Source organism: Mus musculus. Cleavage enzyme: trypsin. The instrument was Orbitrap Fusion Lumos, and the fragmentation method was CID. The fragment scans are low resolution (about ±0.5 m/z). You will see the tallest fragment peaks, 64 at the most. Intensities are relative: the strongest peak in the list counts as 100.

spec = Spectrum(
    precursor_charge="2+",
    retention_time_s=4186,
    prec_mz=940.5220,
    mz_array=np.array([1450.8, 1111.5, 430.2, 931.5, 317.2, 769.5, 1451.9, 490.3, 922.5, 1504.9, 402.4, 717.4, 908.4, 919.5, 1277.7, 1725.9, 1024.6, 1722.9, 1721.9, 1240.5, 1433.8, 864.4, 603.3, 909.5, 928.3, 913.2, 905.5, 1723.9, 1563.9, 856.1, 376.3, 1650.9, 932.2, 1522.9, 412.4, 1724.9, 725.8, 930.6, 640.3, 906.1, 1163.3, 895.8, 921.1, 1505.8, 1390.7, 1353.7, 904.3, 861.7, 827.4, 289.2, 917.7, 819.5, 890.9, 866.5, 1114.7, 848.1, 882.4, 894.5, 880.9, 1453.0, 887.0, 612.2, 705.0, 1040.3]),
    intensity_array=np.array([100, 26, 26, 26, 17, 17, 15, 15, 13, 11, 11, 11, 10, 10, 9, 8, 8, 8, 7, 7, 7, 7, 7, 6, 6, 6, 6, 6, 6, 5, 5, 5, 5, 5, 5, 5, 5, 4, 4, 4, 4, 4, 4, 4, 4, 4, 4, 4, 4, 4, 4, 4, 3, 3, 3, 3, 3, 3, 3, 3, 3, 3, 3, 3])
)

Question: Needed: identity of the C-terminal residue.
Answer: The residue is lysine (K).

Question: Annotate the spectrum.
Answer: 289.2 a1 | 317.2 b1 | 376.3 y1 | 402.4 a2 | 412.4 b2-18 | 430.2 b2 | 490.3 y2 | 603.3 y3 | 640.3 b4 | 717.4 y4 | 769.5 b5 | 864.4 y5 | 931.5 prec-18^2+ | 1024.6 y6 | 1111.5 y7 | 1240.5 y8 | 1277.7 b9 | 1353.7 y9 | 1390.7 b10 | 1433.8 y10-17 | 1450.8 y10 | 1451.9 y10 13C | 1504.9 b11 | 1505.8 b11 13C | 1563.9 y11

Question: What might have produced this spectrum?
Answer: [+229.1629]-SIPLESC[+57.0215]FNINK[+229.1629]
Match probability: 0.99
Other contenders: none close

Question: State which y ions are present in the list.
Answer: y1, y2, y3, y4, y5, y6, y7, y8, y9, y10 and y11.